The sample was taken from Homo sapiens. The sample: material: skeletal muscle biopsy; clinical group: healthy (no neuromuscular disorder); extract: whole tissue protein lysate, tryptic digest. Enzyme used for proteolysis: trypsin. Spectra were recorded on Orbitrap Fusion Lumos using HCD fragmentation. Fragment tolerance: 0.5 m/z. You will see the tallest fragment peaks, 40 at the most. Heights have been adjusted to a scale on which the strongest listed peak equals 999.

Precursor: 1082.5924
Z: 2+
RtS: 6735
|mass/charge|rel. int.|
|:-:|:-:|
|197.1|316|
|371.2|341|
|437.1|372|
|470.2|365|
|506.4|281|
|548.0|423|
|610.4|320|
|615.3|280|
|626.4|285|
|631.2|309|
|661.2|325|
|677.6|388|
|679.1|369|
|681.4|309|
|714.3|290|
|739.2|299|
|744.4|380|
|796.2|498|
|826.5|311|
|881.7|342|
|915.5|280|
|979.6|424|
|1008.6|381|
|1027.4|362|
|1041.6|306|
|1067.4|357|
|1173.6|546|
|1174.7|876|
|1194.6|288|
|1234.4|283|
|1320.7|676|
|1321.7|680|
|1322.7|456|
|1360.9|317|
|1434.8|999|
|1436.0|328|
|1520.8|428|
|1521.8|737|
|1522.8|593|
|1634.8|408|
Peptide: VSNQTLSLFFTVLQ[+0.9840]DVPVR
Certainty: very likely, 90%
Could also be: none
PTMs: deamidation on Q14; Chemical formula: C99H158N24O30; Precursor mass error: +5.9 ppm; Explained intensity: 50%; Bond coverage: 9 of 18; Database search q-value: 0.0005; Protein match: Alpha-2-macroglobulin (A2M, P01023); Species: Homo sapiens; Precursor neutral mass: 2163.170 Da
Fragment ions: [(371.2, "y3"), (470.2, "y4"), (714.3, "y6"), (1027.4, "y9"), (1174.7, "y10"), (1321.7, "y11"), (661.2, "y11++"), (1434.8, "y12"), (1521.8, "y13"), (1634.8, "y14"), (626.4, "b6-NH3"), (826.5, "b8-NH3"), (1320.7, "b12-NH3"), (615.3, "a6"), (1322.7, "y11 M+1"), (1436.0, "y12 M+1"), (1522.8, "y13 M+1")]